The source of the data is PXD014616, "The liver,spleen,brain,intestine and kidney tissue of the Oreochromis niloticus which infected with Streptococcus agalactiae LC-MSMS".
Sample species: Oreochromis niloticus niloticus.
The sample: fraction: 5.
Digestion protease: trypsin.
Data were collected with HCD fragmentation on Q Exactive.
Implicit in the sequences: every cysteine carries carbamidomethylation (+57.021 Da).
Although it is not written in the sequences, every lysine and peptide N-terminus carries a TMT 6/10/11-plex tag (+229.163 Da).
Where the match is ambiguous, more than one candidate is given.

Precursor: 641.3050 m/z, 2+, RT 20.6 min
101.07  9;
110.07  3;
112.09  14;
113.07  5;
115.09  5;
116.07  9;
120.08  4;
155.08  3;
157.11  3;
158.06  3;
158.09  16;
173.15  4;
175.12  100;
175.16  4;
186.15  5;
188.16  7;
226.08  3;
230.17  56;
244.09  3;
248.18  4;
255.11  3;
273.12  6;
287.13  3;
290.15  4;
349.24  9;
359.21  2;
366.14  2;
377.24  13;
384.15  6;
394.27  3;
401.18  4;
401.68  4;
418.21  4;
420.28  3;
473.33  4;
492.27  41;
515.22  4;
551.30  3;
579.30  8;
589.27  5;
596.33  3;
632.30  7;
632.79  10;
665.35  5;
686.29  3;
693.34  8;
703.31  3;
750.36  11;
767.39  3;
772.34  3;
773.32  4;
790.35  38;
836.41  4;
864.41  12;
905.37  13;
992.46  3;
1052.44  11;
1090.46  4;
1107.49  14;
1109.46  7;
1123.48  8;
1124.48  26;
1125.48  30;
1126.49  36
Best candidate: FDSNGNQDR
Est. probability: 99%
Runners-up: none close
Modifications: only the fixed ones
Calculated monoisotopic mass: 1280.5948 Da
Share of listed intensity explained: 68%
Bond coverage: 8 of 8
Protein match: Protein kinase C (PRKCB, A0A669D1G9)
Location: 329-337
Protein's organism: Oreochromis niloticus
Precursor neutral mass: 1280.595 Da
Peak labels: y1 (175.12); y2 (290.15); y3 (418.21); y5 (589.27); y6 (703.31); y7 (790.35); y8 (905.37); b1 (377.24); b2 (492.27); b3 (579.30); b4 (693.34); b5 (750.36); b6 (864.41); b7 (992.46); b8 (1107.49); y1-H2O (157.11); y1-NH3 (158.09); y2-NH3 (273.12); y3-NH3 (401.18); y4-NH3 (515.22); y6-NH3 (686.29); y7-H2O (772.34); y7-NH3 (773.32); b8-NH3 (1090.46); a1 (349.24); a3 (551.30); a4 (665.35); a6 (836.41); prec-H2O++ (632.30); prec-NH3++ (632.79); internal QD (244.09); immonium Q (101.07); immonium R-NH3 (112.09); immonium F (120.08); cleaved tag (230.17)